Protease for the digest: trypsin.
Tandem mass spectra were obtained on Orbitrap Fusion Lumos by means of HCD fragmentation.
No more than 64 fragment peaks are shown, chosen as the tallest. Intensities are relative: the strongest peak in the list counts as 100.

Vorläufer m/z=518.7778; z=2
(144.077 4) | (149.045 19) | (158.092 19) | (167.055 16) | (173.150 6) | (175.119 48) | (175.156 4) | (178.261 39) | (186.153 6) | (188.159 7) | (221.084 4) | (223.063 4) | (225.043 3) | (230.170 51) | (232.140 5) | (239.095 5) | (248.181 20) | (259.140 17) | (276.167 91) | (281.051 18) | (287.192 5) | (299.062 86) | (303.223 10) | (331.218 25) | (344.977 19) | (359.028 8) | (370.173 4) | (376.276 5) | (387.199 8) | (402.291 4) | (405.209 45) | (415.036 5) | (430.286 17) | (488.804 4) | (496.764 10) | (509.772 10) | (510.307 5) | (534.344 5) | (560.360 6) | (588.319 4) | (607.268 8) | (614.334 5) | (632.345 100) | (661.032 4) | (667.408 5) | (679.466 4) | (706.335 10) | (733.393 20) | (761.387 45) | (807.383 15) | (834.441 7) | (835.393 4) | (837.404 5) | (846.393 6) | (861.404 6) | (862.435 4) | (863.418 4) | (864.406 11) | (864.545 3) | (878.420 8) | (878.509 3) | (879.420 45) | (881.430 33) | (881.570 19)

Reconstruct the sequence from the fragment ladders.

A neutral mass of 1035.541 Da follows from the precursor at m/z 518.7778 with charge 2+.

y series, C-terminal end first, starting from the mass of water plus a proton (19.018):
y1 175.119: +156.101 = R
y2 276.167: +101.048 = T
y3 405.209: +129.042 = E
y5 607.268: +202.059 = perhaps A + M, or D + S (order unknown)
y6 706.335: +99.067 = V
What is left from the last y ion to MH+: 330.21 = T with the terminal +229.16

b ladder, read from the N-terminal end, beginning with a proton (1.007):
b1 331.218: +330.211 = T with the terminal +229.16
b2 430.286: +99.068 = V
b4 632.345: +202.059 = perhaps A + M, or D + S (order unknown)
b5 761.387: +129.042 = E
b6 862.435: +101.048 = T
Taking water and the last b ion from MH+ leaves 156.10 = R

Sequence with mass gaps: [+229.1629]-TV<202.059>ETR.

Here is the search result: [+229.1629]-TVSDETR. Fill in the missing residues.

202.059 Da is SD, whose residues add up to 202.059.
The peptide's calculated mass is 1035.540 Da.

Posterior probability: 98%
Assigned peaks: b4 632.345, y2 276.167, cleaved tag 230.170, y1 175.119, b5 761.387, y3 405.209, b1 331.218, a5 733.393, y1-NH3 158.092, b2 430.286, y2-NH3 259.140, y6 706.335, p-H2O++ 509.772, a1 303.223, y3-H2O 387.199, y5 607.268, a6 834.441, b4-H2O 614.334, b6 862.435, a2 402.291